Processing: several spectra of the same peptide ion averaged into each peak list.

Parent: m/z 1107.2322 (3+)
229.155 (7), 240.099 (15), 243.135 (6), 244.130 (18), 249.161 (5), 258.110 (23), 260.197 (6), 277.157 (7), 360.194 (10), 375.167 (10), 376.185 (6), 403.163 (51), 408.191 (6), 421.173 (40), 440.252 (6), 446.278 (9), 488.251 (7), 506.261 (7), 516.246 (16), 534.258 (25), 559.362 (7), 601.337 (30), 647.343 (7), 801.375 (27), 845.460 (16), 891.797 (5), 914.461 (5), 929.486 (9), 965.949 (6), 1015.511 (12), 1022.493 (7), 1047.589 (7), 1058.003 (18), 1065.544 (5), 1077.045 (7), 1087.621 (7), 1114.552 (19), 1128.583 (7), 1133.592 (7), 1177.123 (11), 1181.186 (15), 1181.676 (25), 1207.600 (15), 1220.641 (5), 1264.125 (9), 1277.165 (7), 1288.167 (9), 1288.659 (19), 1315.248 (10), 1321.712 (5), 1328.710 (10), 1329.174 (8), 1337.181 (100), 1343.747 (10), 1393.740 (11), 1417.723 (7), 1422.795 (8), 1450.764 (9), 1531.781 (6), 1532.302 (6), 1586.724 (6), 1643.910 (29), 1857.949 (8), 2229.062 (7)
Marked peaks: 260.20 (y2+ +LK); 446.28 (y3+ +W); 559.36 (y4+ +L); 1857.95 (y16+); 929.49 (y16++); 1077.05 (y19++ +SAH); 1133.59 (y20++ +I); 1288.66 (y22++ +YF); 1337.18 (y23++ +P); 258.11 (b2+ +EQ); 421.17 (b3+ +Y); 534.26 (b4+ +L); 647.34 (b5+ +I); 240.10 (b2-H2O+); 403.16 (b3-H2O+); 516.25 (b4-H2O+); 506.26 (a4+); 249.16 (YL-CO internal); 277.16 (YL internal); 408.19 (PYF internal)
Matches:
- EQYLIPYFISAHPGTRDEDMVNLALWLK (90%)
Modifications: none
Formula: C154H231N37O43S
Calculated mass: 3318.6747 Da
Intensity explained: 44%
Cleavages seen: 11 of 27

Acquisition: The sample was obtained from Escherichia coli. The data were collected using HCD fragmentation.